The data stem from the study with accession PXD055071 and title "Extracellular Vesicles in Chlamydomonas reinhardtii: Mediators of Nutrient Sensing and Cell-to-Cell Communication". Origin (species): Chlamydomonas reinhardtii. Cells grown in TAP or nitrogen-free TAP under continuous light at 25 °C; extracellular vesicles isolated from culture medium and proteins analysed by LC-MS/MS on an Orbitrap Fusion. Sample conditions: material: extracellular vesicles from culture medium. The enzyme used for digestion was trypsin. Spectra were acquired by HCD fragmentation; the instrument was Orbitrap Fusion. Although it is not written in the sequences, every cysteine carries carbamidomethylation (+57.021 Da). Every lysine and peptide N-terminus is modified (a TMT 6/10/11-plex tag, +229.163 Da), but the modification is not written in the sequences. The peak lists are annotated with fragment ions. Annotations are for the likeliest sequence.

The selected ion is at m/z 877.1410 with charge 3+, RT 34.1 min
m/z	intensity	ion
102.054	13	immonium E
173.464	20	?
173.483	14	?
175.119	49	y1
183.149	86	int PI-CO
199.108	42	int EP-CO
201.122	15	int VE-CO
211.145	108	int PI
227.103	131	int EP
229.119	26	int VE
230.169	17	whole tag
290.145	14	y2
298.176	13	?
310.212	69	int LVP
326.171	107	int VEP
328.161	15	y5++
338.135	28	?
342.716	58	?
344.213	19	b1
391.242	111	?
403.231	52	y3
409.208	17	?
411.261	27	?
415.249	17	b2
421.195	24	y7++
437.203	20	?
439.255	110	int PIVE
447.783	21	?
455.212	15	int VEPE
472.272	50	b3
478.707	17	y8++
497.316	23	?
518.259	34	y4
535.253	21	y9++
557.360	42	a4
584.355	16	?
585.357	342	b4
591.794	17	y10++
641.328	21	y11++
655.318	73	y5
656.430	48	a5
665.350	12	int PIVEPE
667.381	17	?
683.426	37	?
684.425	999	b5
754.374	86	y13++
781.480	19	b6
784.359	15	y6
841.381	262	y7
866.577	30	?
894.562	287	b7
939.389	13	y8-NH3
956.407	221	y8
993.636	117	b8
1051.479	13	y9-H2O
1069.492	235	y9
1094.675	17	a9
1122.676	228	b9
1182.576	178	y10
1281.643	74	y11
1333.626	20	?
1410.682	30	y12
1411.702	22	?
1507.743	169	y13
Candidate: NAGLVPIVEPEVLLDGEHDIDR (99%)
Modified residues: only the fixed ones
Calculated monoisotopic mass: 2628.3962 Da
Mass error: +1.9 ppm
Intensity explained: 90%
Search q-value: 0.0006